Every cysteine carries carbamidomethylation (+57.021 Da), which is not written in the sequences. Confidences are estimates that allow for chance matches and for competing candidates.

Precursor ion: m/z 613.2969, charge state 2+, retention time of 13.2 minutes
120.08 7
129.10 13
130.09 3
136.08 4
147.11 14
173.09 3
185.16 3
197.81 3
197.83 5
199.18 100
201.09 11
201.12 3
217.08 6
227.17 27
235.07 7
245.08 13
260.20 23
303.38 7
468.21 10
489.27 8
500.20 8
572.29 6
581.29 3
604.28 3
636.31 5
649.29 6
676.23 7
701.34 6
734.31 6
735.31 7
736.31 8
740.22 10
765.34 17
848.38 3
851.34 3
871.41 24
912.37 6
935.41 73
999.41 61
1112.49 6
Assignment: IISM[+15.9949]EM[+15.9949]GGDIK
How sure: very strong, 99%
Modifications: oxidation on M4 and oxidation on M6
Molecular formula: C50H88N12O19S2
Monoisotopic mass: 1224.5730 Da
Precursor error: +5.1 ppm
Share of listed intensity explained: 73%
Cleavages seen: 7 of 10
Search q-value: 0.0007
Protein's organism: Stylophora pistillata
Neutral mass: 1224.579 Da
Order taken from the database: E5-M6, G7-D9
Assigned peaks:
120.08 7 ?
129.10 13 y1-H2O+
130.09 3 y1-NH3+
136.08 4 ?
147.11 14 y1+
173.09 3 ?
185.16 3 ?
197.81 3 ?
197.83 5 ?
199.18 100 a2+
201.09 11 ?
201.12 3 internal IS
217.08 6 ?
227.17 27 b2+
235.07 7 internal SM[+15.9949]
245.08 13 ?
260.20 23 y2+
303.38 7 ?
468.21 10 y9-CH4SO++
489.27 8 y5+
500.20 8 y9++
572.29 6 ?
581.29 3 precursor-CH4SO++
604.28 3 ?
636.31 5 ?
649.29 6 ?
676.23 7 ?
701.34 6 y7-CH4SO+
734.31 6 ?
735.31 7 ?
736.31 8 ?
740.22 10 ?
765.34 17 y7+
848.38 3 y8-CH4SO+
851.34 3 ?
871.41 24 ?
912.37 6 y8+
935.41 73 y9-CH4SO+
999.41 61 y9+
1112.49 6 y10+

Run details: The material is from Stylophora pistillata. Conditions of this sample: material: whole body tissue; treatment: seawater pCO2 ~480 ppm (control); time: 62 days; medium: seawater at 28 C; method: Q Exactive HF, label-free. The peptides come from proteins digested with trypsin. Fragmentation mode: HCD.